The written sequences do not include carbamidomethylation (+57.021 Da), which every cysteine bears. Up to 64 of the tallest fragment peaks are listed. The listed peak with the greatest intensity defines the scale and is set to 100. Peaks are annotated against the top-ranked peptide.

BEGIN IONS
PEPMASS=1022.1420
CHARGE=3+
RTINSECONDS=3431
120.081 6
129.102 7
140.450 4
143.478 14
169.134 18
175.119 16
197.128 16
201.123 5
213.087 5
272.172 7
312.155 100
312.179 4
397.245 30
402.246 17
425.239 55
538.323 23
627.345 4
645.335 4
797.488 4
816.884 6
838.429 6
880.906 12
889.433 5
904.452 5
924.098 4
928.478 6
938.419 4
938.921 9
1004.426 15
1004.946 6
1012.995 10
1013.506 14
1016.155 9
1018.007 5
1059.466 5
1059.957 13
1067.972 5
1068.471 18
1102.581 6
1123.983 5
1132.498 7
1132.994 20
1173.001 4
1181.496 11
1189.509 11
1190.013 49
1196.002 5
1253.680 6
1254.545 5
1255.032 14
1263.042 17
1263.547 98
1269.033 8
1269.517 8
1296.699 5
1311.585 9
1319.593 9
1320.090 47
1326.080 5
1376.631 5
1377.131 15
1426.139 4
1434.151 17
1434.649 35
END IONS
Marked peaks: {"y1": 175.119, "y3": 402.246, "y5": 645.335, "y14++": 880.906, "y15++": 938.419, "y17++": 1067.972, "y18++": 1132.498, "y19++": 1189.509, "y20++": 1263.042, "y21++": 1319.593, "y17-NH3++": 1059.466, "y18-NH3++": 1123.983, "y20-NH3++": 1254.545, "parent-H2O+++": 1016.155, "immonium F": 120.081, "y15++ iso1": 938.921}
Best hit: (+28.03)-VADILFNEQMDETEVEERNEQDVQR (about even, 40%)
Observed mass: 3063.404 Da

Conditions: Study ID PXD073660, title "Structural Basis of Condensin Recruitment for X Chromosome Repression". Species sampled: Caenorhabditis elegans. Sample conditions: treatment: BS3 cross-linking; dose: 0.5 mM BS3; extract: in-gel trypsin digest of cross-linked bands. Digestion enzyme: trypsin. The instrument used was Orbitrap Ascend.